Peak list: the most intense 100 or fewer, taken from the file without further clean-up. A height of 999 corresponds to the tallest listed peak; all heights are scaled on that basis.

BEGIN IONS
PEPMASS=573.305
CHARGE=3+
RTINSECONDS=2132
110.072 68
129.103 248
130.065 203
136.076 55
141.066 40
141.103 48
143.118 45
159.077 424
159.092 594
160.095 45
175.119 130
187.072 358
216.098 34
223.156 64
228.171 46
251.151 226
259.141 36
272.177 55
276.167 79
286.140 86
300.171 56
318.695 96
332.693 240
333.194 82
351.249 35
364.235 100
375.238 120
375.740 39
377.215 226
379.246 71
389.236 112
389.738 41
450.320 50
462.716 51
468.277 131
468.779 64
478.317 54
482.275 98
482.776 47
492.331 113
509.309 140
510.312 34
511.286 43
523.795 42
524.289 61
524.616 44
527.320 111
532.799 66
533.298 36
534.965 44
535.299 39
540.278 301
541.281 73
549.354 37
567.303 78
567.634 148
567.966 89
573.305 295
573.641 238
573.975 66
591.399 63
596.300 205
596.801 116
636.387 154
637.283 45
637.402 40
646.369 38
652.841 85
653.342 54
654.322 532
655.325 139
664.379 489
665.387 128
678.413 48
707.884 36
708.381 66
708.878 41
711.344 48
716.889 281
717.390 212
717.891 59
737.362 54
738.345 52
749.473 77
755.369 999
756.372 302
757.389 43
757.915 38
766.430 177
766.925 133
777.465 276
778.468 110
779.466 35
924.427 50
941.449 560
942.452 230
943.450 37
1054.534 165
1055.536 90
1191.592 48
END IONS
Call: DAVKLHLWTNYTTR, 99%
PTMs: none
Calculated mass: 1716.8948 Da
Matched intensity: 88%
Bonds covered: 13 of 13
Observed mass: 1716.893 Da
Annotated peaks: imm(H) at 110.07, imm(Y) at 136.08, a2 at 159.08, imm(W) at 159.09, imm(W) M+1 at 160.10, y1 at 175.12, b2 at 187.07, internal TN at 216.10, internal LH-CO at 223.16, internal VK at 228.17, internal LH at 251.15, y2-NH3 at 259.14, internal LW-CO at 272.18, y2 at 276.17, b3 at 286.14, internal LW at 300.17, b6 2+ at 332.69, b6 2+ M+1 at 333.19, internal LHL at 364.24, y3 at 377.22, internal KLH at 379.25, b7 2+ at 389.24, b7 2+ M+1 at 389.74, y7-NH3 2+ at 462.72, internal VKLH at 478.32, b8 2+ at 482.28, b8 2+ M+1 at 482.78, internal KLHL at 492.33, b5-H2O at 509.31, b5-H2O M+1 at 510.31, y12 3+ at 511.29, b9-H2O 2+ at 523.80, b9-NH3 2+ at 524.29, b5 at 527.32, b9 2+ at 532.80, b9 2+ M+1 at 533.30, y13 3+ at 534.97, y13 3+ M+1 at 535.30, y4 at 540.28, y4 M+1 at 541.28, p-H2O 3+ at 567.30, p-NH3 3+ at 567.63, p-NH3 3+ M+1 at 567.97, p 3+ at 573.31, p 3+ M+1 at 573.64, p 3+ M+2 at 573.98, y9 2+ at 596.30, y9 2+ M+1 at 596.80, a6 at 636.39, b6-H2O at 646.37, y10 2+ at 652.84, y10 2+ M+1 at 653.34, y5 at 654.32, y5 M+1 at 655.33, b6 at 664.38, b6 M+1 at 665.39, y11-H2O 2+ at 707.88, y11-NH3 2+ at 708.38, y11-NH3 2+ M+1 at 708.88, y11 2+ at 716.89, y11 2+ M+1 at 717.39, y11 2+ M+2 at 717.89, y6-H2O at 737.36, y6-NH3 at 738.35, a7 at 749.47, y6 at 755.37, y6 M+1 at 756.37, y12-NH3 2+ at 757.92, y12 2+ at 766.43, b7 at 777.47, b7 M+1 at 778.47, b7 M+2 at 779.47, y7-NH3 at 924.43, y7 at 941.45, y7 M+1 at 942.45, y7 M+2 at 943.45, y8 at 1054.53, y8 M+1 at 1055.54, y9 at 1191.59

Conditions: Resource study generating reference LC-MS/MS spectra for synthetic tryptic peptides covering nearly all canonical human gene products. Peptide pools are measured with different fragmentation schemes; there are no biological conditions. Sample details: run type: standard. MS2 fragmentation method: HCD. The sample consists of synthetic peptides.